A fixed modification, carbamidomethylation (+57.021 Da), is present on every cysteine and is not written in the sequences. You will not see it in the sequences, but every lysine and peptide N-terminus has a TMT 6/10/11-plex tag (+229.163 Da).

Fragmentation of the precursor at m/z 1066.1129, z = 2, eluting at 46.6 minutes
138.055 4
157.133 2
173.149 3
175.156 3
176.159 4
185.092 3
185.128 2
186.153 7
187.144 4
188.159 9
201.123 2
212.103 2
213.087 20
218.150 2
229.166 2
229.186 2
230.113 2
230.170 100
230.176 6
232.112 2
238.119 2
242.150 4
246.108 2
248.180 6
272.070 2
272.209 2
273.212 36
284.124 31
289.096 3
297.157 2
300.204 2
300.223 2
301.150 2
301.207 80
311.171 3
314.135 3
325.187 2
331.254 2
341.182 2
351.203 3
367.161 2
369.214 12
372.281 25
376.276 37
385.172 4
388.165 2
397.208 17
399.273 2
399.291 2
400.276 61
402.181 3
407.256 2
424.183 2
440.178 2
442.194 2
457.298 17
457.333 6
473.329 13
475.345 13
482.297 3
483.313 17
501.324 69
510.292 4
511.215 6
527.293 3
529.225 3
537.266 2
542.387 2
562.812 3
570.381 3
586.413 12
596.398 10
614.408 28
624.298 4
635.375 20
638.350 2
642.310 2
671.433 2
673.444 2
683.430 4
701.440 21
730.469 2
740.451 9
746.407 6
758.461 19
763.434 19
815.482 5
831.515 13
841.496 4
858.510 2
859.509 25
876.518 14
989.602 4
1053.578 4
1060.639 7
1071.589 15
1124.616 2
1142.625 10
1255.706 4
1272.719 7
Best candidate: AVTISGTPDAIIQCVK
Probability: 99%
Also possible: none found
Modifications: only the fixed ones
Molecular formula: C88[13C]8H165N21[15N]2O28S
Theoretical neutral mass: 2130.2124 Da
Matched intensity: 83%
Backbone bonds with an ion: 14 of 15
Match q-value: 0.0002
Precursor neutral mass: 2130.211 Da
Fragment matches:
* 230.170 = cleaved tag
* 301.207 = b(1)
* 501.324 = b(3)
* 400.276 = b(2)
* 376.276 = y(1)
* 273.212 = a(1)
* 284.124 = int. PDA
* 614.408 = b(4)
* 859.509 = b(7)
* 372.281 = a(2)
* 701.440 = b(5)
* 635.375 = y(3)
* 213.087 = int. PD
* 758.461 = b(6)
* 763.434 = y(4)
* 483.313 = b(3)-H2O
* 397.208 = int. PDAI
* 1071.589 = b(9)
* 876.518 = y(5)
* 475.345 = y(2)
* 473.329 = a(3)
* 831.515 = a(7)
* 586.413 = a(4)
* 1142.625 = b(10)
* 596.398 = b(4)-H2O
* 740.451 = b(6)-H2O
* 1272.719 = y(9)
* 1060.639 = y(7)
* 457.333 = y(2)-H2O
* 746.407 = y(4)-NH3
* 683.430 = b(5)-H2O
* 242.150 = int. IQ
* 841.496 = b(7)-H2O
* 989.602 = y(6)
* 1255.706 = b(11)
* 510.292 = int. PDAII
* 385.172 = int. TPDA
* 1053.578 = b(9)-H2O
* 314.135 = int. TPD
* 402.181 = int. IQC
* 289.096 = int. QC
* 185.092 = int. PD-CO
* 673.444 = a(5)
* 201.123 = int. VT
* 1124.616 = b(10)-H2O
* 185.128 = int. AI
* 730.469 = a(6)
* 388.165 = int. QCV
* 157.133 = int. AI-CO
* 246.108 = int. SGT
* 638.350 = int. PDAIIQ

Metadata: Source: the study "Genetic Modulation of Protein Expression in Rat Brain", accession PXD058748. Derived from Rattus norvegicus. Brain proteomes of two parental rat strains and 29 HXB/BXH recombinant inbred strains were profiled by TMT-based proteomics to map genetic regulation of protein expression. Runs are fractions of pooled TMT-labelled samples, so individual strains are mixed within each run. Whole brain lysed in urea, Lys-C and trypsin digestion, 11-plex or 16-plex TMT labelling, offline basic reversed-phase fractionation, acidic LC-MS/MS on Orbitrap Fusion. Sample details: material: whole brain. The protease used was trypsin. Precursors were fragmented using HCD; instrument: Orbitrap Fusion.